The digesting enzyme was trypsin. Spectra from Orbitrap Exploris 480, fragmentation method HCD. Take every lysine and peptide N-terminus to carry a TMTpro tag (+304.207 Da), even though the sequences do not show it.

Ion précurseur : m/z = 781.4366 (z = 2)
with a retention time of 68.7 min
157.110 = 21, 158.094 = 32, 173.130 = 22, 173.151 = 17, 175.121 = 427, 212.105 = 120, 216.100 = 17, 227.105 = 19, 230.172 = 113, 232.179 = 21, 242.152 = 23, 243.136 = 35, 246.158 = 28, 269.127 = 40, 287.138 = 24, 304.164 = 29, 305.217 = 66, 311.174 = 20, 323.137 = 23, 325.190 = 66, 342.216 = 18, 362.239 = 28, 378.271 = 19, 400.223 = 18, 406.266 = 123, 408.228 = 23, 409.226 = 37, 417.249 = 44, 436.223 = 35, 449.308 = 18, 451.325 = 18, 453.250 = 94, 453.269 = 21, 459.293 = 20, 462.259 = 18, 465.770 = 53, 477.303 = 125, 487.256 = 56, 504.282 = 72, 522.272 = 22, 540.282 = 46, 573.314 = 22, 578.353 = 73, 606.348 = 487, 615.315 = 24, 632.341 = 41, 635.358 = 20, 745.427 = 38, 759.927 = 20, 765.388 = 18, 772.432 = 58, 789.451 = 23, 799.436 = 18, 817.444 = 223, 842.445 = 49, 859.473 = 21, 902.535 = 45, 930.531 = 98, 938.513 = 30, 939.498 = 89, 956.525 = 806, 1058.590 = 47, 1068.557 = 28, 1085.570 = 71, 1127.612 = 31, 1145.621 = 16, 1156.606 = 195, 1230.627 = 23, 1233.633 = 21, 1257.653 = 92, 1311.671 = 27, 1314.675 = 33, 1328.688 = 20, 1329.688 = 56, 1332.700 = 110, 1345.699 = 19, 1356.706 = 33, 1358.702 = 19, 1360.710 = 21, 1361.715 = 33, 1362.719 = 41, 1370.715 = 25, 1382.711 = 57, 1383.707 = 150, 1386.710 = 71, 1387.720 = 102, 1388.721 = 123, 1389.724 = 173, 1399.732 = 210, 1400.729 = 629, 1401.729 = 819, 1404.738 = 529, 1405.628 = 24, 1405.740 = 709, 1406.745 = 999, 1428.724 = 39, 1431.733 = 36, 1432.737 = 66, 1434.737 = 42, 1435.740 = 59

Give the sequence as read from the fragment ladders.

Neutral mass 1560.859 Da (precursor m/z 781.4366, 2+).

y series, reading in from the C-terminus, initial value water plus a proton (19.018):
y1 175.121: +156.103 = R
y2 304.164: +129.043 = E
y3 417.249: +113.085 = L/I
y4 504.282: +87.033 = S
y5 632.341: +128.059 = Q
y6 745.427: +113.086 = L/I
y7 859.473: +114.046 = N
y8 956.525: +97.052 = P
y9 1085.570: +129.045 = E
y10 1156.606: +71.036 = A
What is left from the last y ion to MH+: 405.26 = T with the terminal +304.21

b ions read from the N-terminal end; the starting point is a proton (1.007):
b1 406.266: +405.259 = T with the terminal +304.21
b2 477.303: +71.037 = A
b3 606.348: +129.045 = E
b5 817.444: +211.096 = a gap, perhaps N + P
b6 930.531: +113.087 = L/I
b7 1058.590: +128.059 = Q
b8 1145.621: +87.031 = S
The whole peptide (MH+ - H2O) lies 398.23 above the last b ion, matching residues left unassigned

The sequence assigned to this spectrum is TAEPNLQSLER, and its computed mass is 1560.843 Da. Telling L from I takes more than these masses.

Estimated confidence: 99%
What each peak is: 175.12 [y1], 304.16 [y2], 417.25 [y3], 504.28 [y4], 632.34 [y5], 745.43 [y6], 859.47 [y7], 956.53 [y8], 1085.57 [y9], 1156.61 [y10], 406.27 [b1], 477.30 [b2], 606.35 [b3], 817.44 [b5], 930.53 [b6], 1058.59 [b7], 1145.62 [b8], 157.11 [y1-H2O], 158.09 [y1-NH3], 287.14 [y2-NH3], 400.22 [y3-NH3], 487.26 [y4-NH3], 615.32 [y5-NH3], 842.45 [y7-NH3], 938.51 [y8-H2O], 939.50 [y8-NH3], 459.29 [b2-H2O], 799.44 [b5-H2O], 1127.61 [b8-H2O], 1370.72 [b10-NH3], 378.27 [a1], 449.31 [a2], 578.35 [a3], 789.45 [a5], 902.54 [a6], 772.43 [precursor-H2O++], 325.19 [internal PNL], 453.25 [internal PNLQ], 540.28 [internal PNLQS], 305.22 [cleaved tag]